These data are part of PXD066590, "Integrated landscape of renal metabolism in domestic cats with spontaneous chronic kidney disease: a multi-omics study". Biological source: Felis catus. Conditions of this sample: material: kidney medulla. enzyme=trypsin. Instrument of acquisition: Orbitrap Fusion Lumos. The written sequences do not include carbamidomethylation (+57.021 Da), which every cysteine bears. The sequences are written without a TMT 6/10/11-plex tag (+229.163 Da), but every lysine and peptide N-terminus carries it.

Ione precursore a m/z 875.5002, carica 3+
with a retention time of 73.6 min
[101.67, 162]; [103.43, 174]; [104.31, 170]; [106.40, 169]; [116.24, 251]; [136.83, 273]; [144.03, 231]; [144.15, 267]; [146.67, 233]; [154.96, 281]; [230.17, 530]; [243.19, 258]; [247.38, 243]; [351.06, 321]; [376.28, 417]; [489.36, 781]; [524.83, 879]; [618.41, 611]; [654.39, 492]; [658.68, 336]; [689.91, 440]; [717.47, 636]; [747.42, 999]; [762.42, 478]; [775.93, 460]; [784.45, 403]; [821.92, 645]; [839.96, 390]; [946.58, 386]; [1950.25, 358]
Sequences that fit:
1. KSQVFSTAADGQTQVEIK: 99%
Modified residues: only the fixed ones
Formula: C107[13C]12H197N26[15N]3O36
Calculated monoisotopic mass: 2623.4790 Da
Precursor error: -0.1 ppm
Matched intensity: 57%
Organism: Felis catus
Measured neutral mass: 2623.479 Da
Fragment matches:
747.42	b10++
524.83	b5++
489.36	y2
717.47	y4
618.41	y3
230.17	intact tag
654.39	b8++
775.93	b11++
689.91	b9++
376.28	y1
839.96	b12++
946.58	y6